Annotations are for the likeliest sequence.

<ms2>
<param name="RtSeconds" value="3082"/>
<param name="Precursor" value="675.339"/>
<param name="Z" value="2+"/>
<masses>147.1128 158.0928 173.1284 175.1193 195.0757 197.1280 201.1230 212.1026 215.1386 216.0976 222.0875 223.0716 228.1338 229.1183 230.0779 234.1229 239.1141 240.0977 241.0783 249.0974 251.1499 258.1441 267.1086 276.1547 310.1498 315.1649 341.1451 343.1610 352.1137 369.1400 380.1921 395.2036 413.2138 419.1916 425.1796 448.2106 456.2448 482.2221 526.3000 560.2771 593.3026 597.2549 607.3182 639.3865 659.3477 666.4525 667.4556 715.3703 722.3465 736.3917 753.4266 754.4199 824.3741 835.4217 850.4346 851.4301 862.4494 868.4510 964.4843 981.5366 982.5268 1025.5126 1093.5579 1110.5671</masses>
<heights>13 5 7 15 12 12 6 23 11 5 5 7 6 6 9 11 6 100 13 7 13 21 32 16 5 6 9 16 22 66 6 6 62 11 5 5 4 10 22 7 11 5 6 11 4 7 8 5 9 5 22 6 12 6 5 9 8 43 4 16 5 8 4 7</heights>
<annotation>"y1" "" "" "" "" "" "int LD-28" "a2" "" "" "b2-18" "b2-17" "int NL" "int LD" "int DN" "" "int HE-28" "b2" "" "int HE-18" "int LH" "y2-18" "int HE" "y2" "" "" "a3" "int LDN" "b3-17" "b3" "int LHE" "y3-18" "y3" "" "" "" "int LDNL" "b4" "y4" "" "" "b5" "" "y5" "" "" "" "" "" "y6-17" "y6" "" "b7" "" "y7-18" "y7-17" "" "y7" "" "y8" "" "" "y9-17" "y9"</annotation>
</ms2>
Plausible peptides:
* (pyro)-QQELDNLLHEK [99%]
Monoisotopic mass: 1348.6623 Da
Explained intensity: 75%
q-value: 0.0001
From protein: Transducin beta-like protein 3 (TBL3, Q12788)
Organism: Homo sapiens

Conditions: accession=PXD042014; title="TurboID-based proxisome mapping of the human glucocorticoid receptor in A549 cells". The sample originates from Homo sapiens. Sample conditions: strain: A549; material: cells; extract: streptavidin pull-down of biotinylated proteins. Enzyme: trypsin. Acquired on Q Exactive HF with HCD.